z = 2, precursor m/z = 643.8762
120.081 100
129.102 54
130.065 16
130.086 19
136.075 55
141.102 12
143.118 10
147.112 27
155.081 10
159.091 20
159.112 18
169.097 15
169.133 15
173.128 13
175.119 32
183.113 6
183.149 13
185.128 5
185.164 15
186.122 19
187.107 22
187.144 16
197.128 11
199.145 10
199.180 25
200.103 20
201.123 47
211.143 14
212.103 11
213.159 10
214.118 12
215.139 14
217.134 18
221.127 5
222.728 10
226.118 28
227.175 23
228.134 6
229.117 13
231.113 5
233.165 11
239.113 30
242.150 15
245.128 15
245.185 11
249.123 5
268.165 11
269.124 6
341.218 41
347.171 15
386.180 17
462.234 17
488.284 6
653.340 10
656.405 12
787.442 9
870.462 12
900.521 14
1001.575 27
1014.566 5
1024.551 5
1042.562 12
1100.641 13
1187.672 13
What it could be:
  VSVTIRPGMTLL | very strong, 99%
Mods: none
Elemental formula: C57H103N15O16S
Calculated mass: 1285.7428 Da
Mass error: -3.8 ppm
Matched intensity: 19%
Bond coverage: 7 of 11
Residues the ladder does not order: P7-T10
Assigned peaks: y9 at 1001.58, y2-H2O at 227.18, b2 at 187.11, a2 at 159.11, b2-H2O at 169.10, y8 at 900.52, y11 at 1187.67, y10 at 1100.64, b6 at 656.41, b10 at 1042.56, b3-H2O at 268.17, y2 at 245.19, y7 at 787.44, a10 at 1014.57, b10-H2O at 1024.55

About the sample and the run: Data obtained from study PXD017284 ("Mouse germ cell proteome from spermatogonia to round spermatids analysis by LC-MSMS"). Sample from Mus musculus. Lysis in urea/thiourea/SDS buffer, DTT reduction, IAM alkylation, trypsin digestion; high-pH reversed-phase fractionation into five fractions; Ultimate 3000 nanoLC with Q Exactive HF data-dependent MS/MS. Peptides were generated by digestion with trypsin. MS instrument: Q Exactive HF | fragmentation: HCD.